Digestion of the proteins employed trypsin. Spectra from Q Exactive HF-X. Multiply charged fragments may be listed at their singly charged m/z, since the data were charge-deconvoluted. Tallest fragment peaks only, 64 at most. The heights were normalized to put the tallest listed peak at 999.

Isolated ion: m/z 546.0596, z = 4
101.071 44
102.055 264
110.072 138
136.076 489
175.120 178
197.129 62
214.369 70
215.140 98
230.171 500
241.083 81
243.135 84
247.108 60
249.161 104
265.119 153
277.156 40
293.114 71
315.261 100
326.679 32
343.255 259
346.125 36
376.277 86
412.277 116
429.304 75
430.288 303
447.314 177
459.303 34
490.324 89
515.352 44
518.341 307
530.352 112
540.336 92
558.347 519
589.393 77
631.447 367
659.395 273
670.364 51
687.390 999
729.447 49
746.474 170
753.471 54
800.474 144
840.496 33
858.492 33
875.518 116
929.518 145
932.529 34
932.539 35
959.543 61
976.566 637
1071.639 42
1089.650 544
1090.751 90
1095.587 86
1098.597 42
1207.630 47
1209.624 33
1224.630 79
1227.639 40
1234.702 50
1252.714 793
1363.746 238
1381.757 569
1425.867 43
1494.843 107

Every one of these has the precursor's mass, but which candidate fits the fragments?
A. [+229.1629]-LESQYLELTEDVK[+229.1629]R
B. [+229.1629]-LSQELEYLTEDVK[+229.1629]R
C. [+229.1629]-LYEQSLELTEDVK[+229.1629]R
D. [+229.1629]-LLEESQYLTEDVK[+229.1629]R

Choice B ([+229.1629]-LSQELEYLTEDVK[+229.1629]R). Matching b and y ions: 9 for A, 15 for B, 7 for C and 9 for D.

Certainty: almost certain, 99%
Annotated peaks: imm Q (101.071); imm E (102.055); imm Y (136.076); y1 (175.120); LT-H2O internal (197.129); LT internal (215.140); cleaved tag (230.171); EL internal (243.135); YL-CO internal (249.161); EY-CO internal (265.119); YL internal (277.156); EY internal (293.114); a1 (315.261); b1 (343.255); TED internal (346.125); b2-H2O (412.277); b2 (430.288); y2-NH3 (515.352); a3 (530.352); b3-H2O (540.336); b3 (558.347); y3 (631.447); a4 (659.395); b4-NH3 (670.364); b4 (687.390); y4-NH3 (729.447); y4 (746.474); b5 (800.474); y5-NH3 (858.492); y5 (875.518); b6 (929.518); y6-NH3 (959.543); y6 (976.566); y7-H2O (1071.639); y7 (1089.650); y8-H2O (1234.702); y8 (1252.714); y9-H2O (1363.746); y9 (1381.757); y10 (1494.843)